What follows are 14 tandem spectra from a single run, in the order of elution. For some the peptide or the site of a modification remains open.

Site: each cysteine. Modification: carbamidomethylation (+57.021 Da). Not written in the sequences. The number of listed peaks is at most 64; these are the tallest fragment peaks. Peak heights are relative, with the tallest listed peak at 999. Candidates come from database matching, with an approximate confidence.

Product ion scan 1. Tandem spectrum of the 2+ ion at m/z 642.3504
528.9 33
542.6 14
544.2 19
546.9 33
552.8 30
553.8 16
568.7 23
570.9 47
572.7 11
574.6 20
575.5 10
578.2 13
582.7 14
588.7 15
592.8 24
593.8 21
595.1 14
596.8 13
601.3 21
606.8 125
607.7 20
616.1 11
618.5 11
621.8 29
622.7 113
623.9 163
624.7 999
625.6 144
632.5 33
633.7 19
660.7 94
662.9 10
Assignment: unassigned

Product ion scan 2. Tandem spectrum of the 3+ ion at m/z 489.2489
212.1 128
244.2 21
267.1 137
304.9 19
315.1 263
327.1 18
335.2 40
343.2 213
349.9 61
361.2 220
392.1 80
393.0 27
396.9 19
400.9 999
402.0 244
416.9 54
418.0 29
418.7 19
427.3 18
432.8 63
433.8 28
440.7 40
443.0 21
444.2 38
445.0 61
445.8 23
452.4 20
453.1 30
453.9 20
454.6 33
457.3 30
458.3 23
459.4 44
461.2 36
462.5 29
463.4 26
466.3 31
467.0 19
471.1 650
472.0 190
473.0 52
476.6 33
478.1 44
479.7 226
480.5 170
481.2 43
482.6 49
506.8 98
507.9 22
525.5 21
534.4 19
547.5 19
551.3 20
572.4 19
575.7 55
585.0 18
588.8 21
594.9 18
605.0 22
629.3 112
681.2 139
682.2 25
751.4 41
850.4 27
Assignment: none found

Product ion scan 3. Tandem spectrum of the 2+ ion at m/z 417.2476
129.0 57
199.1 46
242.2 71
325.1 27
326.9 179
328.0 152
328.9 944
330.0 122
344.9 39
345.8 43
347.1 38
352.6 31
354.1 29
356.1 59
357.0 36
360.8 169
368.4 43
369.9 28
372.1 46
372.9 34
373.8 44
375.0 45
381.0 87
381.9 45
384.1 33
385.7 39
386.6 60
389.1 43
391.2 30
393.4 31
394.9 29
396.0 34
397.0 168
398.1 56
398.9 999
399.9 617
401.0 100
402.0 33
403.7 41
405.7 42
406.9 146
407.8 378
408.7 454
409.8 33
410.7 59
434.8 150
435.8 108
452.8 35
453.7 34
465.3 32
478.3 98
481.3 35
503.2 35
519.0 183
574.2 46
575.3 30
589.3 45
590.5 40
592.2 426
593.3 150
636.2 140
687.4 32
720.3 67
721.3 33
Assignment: QLNAFLK (low)
Peak assignments: 478.3 y4, 592.2 y5, 356.1 b3, 574.2 b5, 129.0 y1-H2O, 407.8 precursor-H2O++, 593.3 y5 iso1

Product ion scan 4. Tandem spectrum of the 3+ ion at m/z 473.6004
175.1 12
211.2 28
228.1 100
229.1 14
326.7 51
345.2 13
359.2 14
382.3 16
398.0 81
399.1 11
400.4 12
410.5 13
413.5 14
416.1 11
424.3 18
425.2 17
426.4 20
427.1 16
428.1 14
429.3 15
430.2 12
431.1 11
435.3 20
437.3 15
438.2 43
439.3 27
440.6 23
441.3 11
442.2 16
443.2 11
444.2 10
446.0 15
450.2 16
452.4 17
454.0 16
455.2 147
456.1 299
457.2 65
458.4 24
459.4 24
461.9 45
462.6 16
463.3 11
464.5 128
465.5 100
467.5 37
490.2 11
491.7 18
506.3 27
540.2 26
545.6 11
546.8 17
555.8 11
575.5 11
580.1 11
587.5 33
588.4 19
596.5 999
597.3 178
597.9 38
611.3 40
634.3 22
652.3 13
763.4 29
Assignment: VQPLTLDHRPSR (fairly high)
Peak assignments: 596.5 y10++, 398.0 y10+++, 228.1 b2, 438.2 b4, 587.5 y10-H2O++, 211.2 b2-NH3

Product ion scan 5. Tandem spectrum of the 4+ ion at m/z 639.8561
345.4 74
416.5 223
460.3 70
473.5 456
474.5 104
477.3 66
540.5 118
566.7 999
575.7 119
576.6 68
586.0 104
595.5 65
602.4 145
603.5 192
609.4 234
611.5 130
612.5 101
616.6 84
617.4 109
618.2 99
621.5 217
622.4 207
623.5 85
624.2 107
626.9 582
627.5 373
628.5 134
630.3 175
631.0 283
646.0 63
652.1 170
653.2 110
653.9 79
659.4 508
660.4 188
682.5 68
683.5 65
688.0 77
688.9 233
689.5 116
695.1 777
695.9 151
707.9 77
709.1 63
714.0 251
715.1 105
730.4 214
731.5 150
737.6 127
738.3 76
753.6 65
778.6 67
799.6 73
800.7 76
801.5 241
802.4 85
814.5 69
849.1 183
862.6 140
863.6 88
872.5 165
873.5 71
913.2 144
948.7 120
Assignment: unassigned

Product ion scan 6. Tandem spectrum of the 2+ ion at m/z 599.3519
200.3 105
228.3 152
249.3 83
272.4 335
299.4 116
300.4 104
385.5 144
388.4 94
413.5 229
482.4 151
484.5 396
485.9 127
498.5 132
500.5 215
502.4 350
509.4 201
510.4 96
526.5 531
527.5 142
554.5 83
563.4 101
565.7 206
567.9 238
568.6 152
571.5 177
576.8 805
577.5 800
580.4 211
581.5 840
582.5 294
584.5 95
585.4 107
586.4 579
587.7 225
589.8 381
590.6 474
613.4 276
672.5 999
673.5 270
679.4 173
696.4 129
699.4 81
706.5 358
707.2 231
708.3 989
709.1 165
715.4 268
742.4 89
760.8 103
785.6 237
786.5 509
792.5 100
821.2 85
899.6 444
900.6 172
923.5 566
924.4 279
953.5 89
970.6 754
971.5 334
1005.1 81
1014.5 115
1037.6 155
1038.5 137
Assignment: no confident match

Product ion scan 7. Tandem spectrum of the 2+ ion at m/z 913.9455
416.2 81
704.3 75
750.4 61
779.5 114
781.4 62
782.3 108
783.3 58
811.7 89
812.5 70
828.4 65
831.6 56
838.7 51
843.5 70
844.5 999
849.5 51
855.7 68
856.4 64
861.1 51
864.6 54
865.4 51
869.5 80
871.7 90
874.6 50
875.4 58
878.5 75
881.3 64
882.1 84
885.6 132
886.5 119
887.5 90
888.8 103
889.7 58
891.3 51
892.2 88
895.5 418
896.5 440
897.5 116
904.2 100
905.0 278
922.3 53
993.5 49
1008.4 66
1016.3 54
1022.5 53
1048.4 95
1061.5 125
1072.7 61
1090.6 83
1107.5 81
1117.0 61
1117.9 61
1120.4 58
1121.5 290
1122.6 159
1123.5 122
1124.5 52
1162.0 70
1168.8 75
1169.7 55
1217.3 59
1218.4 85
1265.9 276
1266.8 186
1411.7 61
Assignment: no reliable match

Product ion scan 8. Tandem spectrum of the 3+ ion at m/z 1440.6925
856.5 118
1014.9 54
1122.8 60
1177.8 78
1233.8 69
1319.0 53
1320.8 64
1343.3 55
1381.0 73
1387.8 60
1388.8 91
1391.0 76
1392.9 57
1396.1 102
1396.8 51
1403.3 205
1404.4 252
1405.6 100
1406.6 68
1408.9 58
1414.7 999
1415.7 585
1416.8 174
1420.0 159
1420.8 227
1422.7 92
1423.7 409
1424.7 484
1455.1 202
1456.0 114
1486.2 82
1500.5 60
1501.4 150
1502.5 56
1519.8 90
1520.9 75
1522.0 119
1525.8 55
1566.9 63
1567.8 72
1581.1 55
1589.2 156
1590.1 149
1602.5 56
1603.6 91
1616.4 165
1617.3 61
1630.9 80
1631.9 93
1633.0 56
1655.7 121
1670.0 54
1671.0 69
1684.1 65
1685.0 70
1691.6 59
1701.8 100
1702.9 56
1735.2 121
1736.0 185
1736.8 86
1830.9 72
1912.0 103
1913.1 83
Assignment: unidentified

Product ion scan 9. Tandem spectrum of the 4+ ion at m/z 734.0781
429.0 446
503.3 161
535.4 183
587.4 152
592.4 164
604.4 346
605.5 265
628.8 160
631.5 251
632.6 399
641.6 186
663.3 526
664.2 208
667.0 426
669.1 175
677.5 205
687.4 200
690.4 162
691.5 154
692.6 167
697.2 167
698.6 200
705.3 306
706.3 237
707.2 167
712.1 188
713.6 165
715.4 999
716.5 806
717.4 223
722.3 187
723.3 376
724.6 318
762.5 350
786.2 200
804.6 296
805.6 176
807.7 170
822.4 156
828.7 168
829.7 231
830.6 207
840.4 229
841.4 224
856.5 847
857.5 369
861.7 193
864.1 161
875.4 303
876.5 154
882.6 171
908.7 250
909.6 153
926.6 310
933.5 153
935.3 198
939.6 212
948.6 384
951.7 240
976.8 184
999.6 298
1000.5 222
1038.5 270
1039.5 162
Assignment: none found

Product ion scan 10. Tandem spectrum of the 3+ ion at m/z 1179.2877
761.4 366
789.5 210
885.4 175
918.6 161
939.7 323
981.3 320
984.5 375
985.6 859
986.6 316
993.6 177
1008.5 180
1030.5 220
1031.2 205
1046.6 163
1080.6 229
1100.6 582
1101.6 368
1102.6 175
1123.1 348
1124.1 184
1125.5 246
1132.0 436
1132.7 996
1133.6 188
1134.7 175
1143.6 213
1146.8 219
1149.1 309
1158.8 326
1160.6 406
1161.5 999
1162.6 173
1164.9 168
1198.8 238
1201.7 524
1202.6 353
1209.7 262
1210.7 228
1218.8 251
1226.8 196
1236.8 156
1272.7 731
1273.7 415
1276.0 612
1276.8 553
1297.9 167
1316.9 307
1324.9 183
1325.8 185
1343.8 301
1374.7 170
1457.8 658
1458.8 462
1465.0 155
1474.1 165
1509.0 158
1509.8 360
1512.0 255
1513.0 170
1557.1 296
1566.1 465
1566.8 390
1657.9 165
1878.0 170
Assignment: no reliable match

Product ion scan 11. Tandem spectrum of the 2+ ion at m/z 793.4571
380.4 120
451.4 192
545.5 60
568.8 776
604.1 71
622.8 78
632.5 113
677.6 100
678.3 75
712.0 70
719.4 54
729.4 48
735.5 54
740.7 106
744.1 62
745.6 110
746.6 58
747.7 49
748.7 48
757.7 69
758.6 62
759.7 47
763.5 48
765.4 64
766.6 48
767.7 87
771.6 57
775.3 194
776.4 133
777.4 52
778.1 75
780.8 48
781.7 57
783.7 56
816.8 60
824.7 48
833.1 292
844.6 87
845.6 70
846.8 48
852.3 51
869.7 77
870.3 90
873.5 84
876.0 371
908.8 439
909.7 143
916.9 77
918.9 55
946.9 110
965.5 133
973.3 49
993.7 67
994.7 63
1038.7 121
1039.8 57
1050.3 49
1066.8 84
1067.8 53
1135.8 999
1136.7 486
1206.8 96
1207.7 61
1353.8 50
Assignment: none found

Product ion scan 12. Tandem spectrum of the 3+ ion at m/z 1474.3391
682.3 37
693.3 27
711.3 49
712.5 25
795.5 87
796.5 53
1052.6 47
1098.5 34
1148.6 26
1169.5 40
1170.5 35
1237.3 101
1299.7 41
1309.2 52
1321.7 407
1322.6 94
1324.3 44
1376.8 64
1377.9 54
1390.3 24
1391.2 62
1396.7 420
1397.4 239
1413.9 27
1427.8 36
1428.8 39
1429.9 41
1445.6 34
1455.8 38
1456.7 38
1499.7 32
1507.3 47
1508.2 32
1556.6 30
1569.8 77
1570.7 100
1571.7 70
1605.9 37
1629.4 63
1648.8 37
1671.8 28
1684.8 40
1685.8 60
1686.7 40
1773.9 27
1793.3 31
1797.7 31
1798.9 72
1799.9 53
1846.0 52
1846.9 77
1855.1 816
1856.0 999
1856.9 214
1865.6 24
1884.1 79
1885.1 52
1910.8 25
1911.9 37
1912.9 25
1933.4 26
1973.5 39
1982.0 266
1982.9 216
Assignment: none found

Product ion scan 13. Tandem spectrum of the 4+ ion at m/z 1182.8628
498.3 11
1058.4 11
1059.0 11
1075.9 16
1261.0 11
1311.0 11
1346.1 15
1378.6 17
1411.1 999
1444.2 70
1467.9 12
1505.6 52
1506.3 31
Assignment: none found

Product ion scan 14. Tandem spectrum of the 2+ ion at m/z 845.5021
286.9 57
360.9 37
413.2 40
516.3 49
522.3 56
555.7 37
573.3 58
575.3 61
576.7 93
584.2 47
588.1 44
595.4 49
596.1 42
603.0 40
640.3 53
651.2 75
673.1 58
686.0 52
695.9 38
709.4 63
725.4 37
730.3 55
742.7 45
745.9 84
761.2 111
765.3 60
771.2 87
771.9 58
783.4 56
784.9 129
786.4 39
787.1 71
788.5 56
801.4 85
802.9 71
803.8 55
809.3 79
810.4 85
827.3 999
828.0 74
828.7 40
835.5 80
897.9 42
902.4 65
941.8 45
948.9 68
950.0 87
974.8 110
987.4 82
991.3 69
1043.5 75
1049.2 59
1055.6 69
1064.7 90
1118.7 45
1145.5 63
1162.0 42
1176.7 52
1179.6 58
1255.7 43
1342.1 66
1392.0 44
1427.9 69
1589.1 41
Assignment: unassigned

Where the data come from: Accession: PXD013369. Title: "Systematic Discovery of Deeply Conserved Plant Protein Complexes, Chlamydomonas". Species sampled: Chlamydomonas reinhardtii. Recorded for this sample: run type: fraction series; material: whole cells; fraction: 50. Digest: trypsin. Tandem mass spectra were obtained by CID. Fragment m/z values are accurate only to about 0.5.